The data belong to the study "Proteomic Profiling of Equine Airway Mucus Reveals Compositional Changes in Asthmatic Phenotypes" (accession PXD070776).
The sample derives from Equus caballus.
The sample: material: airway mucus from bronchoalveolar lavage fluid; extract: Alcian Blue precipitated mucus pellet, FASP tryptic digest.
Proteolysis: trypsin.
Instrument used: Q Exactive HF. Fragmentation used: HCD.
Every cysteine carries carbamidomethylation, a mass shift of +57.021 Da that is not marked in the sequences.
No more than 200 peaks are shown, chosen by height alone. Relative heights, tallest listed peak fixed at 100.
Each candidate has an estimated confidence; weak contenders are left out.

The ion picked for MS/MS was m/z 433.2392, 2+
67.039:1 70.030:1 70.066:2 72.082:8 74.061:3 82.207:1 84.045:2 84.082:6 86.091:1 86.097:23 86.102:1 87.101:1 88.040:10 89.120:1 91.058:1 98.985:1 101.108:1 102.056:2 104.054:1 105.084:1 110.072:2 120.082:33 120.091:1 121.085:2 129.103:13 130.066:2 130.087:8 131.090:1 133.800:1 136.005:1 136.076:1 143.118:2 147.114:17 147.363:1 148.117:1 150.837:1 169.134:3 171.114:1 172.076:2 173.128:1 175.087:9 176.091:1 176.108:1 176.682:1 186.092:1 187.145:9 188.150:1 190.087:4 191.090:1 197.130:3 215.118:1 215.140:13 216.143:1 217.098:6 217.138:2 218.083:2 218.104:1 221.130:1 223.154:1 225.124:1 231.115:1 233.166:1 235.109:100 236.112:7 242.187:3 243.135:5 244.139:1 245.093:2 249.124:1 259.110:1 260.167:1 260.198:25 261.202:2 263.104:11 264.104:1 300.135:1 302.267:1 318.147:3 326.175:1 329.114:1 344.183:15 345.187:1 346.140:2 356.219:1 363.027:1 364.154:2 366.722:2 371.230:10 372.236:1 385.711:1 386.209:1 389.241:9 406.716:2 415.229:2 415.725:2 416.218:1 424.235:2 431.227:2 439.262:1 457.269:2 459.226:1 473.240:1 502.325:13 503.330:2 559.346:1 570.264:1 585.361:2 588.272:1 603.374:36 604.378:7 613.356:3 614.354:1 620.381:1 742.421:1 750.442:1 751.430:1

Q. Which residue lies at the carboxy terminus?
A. K, that is, lysine.

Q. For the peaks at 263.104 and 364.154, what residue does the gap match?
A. A residue mass of 101.048, that of threonine (T), matches the observed gap of 101.050.

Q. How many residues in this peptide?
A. It contains 7 residues.

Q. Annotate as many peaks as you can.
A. 147.114 (y1), 260.198 (y2), 389.241 (y3), 502.325 (y4), 603.374 (y5), 750.442 (y6), 263.104 (b2), 364.154 (b3), 129.103 (y1-H2O), 130.087 (y1-NH3), 242.187 (y2-H2O), 371.230 (y3-H2O), 585.361 (y5-H2O), 366.722 (y6-H2O^2), 245.093 (b2-H2O), 346.140 (b3-H2O), 459.226 (b4-H2O), 588.272 (b5-H2O), 88.040 (a1), 235.109 (a2), 424.235 (parent-H2O^2), 187.145 (internal TL-CO), 197.130 (internal TL-H2O), 215.140 (internal TL), 221.130 (internal FT-CO), 225.124 (internal LE-H2O), 231.115 (internal FT-H2O), 243.135 (internal LE), 249.124 (internal FT), 326.175 (internal TLE-H2O), 344.183 (internal TLE), 356.219 (internal LEL), 457.269 (internal TLEL), 74.061 (imm T), 84.045 (imm E-H2O), 84.082 (imm K-NH3), 86.097 (imm L/I), 101.108 (imm K), 102.056 (imm E), 120.082 (imm F), 87.101 (imm L/I+i), 121.085 (imm F+i), 131.090 (y1-NH3+i), 148.117 (y1+i), 188.150 (internal TL-CO+i), 216.143 (internal TL+i), 236.112 (a2+i), 244.139 (internal LE+i), 261.202 (y2+i), 345.187 (internal TLE+i), 372.236 (y3-H2O+i), 503.330 (y4+i), 604.378 (y5+i)

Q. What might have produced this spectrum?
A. DFTLELK
Probability: 99%

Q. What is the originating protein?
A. Guanylate binding protein family member 6 (GBP6, A0A3Q2LTG3), residues 182 to 188 (other genes whose proteins hold it: 1).